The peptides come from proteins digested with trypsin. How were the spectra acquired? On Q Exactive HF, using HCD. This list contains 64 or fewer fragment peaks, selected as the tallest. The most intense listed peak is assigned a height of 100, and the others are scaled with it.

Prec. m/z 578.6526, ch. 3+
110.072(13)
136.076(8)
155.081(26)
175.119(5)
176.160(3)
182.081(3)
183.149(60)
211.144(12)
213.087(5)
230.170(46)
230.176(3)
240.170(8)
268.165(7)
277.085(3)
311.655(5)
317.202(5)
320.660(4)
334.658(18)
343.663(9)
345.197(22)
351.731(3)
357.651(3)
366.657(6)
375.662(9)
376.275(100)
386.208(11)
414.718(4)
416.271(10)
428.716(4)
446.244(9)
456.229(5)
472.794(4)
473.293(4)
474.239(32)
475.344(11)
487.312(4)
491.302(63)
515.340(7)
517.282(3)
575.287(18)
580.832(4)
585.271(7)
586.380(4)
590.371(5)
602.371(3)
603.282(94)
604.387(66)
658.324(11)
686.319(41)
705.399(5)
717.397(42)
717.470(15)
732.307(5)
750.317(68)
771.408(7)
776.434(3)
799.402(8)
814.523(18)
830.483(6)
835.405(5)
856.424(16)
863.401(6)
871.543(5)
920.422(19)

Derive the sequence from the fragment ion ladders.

The precursor appears at m/z 578.6526 with charge 3+; its neutral mass is 1732.936 Da.

For the y series, read from the C-terminus and start from water plus a proton (19.018):
y1 376.275: +357.257 = K(+229.16)
y2 491.302: +115.027 = D
y3 604.387: +113.085 = L/I
y4 717.470: +113.083 = L/I
y5 814.523: +97.053 = P
y6 871.543: +57.020 = G
Interval from the last y ion to the full peptide (MH+): 862.40 = an unassigned stretch

Stepping through the b ions from the N-terminus, beginning from a proton (1.007):
b1 345.197: +344.190 = D with the terminal +229.16
b2 474.239: +129.042 = E
b3 603.282: +129.043 = E
b4 750.317: +147.035 = M(+15.99)
b5 863.401: +113.084 = L/I
b6 920.422: +57.021 = G

With a calculated mass of 1732.932 Da, [+229.1629]-DEEM[+15.9949]IGPIIDK[+229.1629] is the matched peptide. Note that the steps do not separate L from I.

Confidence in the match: secure, 99%
Peak identities: 155.081 GP internal, 183.149 PI-CO internal, 211.144 PI internal, 230.170 tag ion, 268.165 IGP internal, 277.085 EM[+15.9949] internal, 317.202 a1+, 345.197 b1+, 376.275 y1+, 446.244 a2+, 456.229 b2-H2O+, 473.293 y2-H2O+, 474.239 b2+, 491.302 y2+, 575.287 a3+, 585.271 b3-H2O+, 586.380 y3-H2O+, 603.282 b3+, 604.387 y3+, 686.319 b4-CH4SO+, 717.470 y4+, 732.307 b4-H2O+, 750.317 b4+, 799.402 b5-CH4SO+, 814.523 y5+, 835.405 a5+, 856.424 b6-CH4SO+, 863.401 b5+, 871.543 y6+, 920.422 b6+